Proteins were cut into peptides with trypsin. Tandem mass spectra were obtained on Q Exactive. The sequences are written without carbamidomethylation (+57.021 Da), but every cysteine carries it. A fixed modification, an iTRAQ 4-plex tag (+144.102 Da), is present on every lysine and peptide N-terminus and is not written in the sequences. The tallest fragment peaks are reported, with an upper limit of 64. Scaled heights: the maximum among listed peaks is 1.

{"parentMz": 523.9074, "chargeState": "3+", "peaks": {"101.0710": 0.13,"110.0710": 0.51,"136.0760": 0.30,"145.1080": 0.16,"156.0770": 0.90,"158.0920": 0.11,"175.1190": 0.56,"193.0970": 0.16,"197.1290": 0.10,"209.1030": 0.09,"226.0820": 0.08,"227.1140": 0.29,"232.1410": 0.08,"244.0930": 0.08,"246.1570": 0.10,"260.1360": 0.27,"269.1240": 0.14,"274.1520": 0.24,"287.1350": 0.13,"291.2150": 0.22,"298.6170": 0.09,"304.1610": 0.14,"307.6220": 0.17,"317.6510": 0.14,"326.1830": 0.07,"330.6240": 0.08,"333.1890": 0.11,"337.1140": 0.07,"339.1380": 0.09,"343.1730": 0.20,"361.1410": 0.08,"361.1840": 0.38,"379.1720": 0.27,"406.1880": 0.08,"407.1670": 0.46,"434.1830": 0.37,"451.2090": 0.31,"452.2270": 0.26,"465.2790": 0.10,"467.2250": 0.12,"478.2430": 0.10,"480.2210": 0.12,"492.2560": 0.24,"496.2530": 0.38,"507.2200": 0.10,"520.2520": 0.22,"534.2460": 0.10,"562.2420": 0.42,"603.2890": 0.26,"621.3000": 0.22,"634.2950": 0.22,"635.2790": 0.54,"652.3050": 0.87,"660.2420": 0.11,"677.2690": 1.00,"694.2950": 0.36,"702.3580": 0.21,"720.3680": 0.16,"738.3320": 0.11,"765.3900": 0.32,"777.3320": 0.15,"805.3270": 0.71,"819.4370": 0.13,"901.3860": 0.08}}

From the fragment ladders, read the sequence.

The uncharged mass of the precursor at m/z 523.9074 (3+) is 1568.700 Da.

We read the y series from the C-terminus, starting from water plus a proton (19.018):
y1 175.1190: +156.1012 = R
y2 304.1610: +129.0420 = E
y3 467.2250: +163.0640 = Y
y5 652.3050: +185.0800 = a mass that would fit A + N, or G + Q
y6 765.3900: +113.0850 = L/I
Step from the last y ion to MH+: 804.32 = a gap, left open

The b ions, taken from the N-terminus, build up from a proton (1.007):
b1 274.1520: +273.1447 = E with the terminal +144.10
b2 434.1830: +160.0310 = C(+57.02)
b3 562.2420: +128.0590 = Q
b4 677.2690: +115.0270 = D
b5 805.3270: +128.0580 = Q

Together the steps give ECQDQL[gap 185.0800]YER, with each open stretch written as its mass. Leu and Ile weigh the same, so both are written L.

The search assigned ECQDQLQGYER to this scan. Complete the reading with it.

QG accounts for the 185.0800 gap (calc. 185.080).
Total: 1568.701 Da calculated, 1568.700 Da from the precursor.

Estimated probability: 99%
Peak assignments:
* 175.1190 = y1+
* 304.1610 = y2+
* 467.2250 = y3+
* 652.3050 = y5+
* 765.3900 = y6+
* 274.1520 = b1+
* 434.1830 = b2+
* 562.2420 = b3+
* 677.2690 = b4+
* 805.3270 = b5+
* 158.0920 = y1-NH3+
* 287.1350 = y2-NH3+
* 507.2200 = y4-NH3+
* 634.2950 = y5-H2O+
* 635.2790 = y5-NH3+
* 317.6510 = y5-H2O++
* 660.2420 = b4-NH3+
* 901.3860 = b6-NH3+
* 246.1570 = a1+
* 406.1880 = a2+
* 534.2460 = a3+
* 777.3320 = a5+
* 244.0930 = QD internal
* 101.0710 = Imm-Q
* 136.0760 = Imm-Y
* 145.1080 = tag ion